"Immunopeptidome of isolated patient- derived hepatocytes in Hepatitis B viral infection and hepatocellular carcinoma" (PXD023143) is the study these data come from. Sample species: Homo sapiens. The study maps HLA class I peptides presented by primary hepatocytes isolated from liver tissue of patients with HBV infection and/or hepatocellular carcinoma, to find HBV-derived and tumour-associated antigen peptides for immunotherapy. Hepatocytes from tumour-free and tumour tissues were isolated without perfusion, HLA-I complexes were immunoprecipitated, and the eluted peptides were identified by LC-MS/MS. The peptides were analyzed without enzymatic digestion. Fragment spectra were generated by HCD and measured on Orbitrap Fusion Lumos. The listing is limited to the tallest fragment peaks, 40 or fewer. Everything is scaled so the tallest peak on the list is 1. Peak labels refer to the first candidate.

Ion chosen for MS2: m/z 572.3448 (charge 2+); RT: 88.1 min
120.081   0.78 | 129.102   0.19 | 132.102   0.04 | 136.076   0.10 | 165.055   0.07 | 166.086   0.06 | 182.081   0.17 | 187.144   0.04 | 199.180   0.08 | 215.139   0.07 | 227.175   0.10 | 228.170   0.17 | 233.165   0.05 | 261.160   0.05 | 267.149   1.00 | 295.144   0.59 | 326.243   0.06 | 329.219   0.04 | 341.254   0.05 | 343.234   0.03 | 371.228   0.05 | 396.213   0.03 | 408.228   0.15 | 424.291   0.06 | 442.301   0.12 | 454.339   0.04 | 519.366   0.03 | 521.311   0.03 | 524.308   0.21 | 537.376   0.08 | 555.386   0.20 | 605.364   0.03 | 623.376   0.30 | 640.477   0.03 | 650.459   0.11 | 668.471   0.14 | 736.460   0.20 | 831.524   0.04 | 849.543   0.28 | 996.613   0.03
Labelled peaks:
y1+ +Y 182.081
y3+ +TL 396.213
y4+ +K 524.308
y5+ +V 623.376
y6+ +I 736.460
y7+ +L 849.543
y8+ +F 996.613
b2+ +FF 295.144
b3+ +L 408.228
b4+ +I 521.311
y5-H2O+ 605.364
a2+ 267.149
TL-CO internal 187.144
LI-CO internal 199.180
TL internal 215.139
LI internal 227.175
VK internal 228.170
FL-CO internal 233.165
FL internal 261.160
LIV internal 326.243
VKT internal 329.219
IVK internal 341.254
KTL internal 343.234
IVKT internal 442.301
LIVK internal 454.339
imm(F) 120.081
imm(Y) 136.076
What it could be:
- FFLIVKTLY (confidence 99%)
Modifications: none
Calculated monoisotopic mass: 1142.6740 Da
Share of listed intensity explained: 81%
Bonds covered: 7 of 8
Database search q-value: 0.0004
Protein: DNA mismatch repair protein Msh3 (MSH3, P20585)
Protein's organism: Homo sapiens
Order not shown by the fragments: T7-L8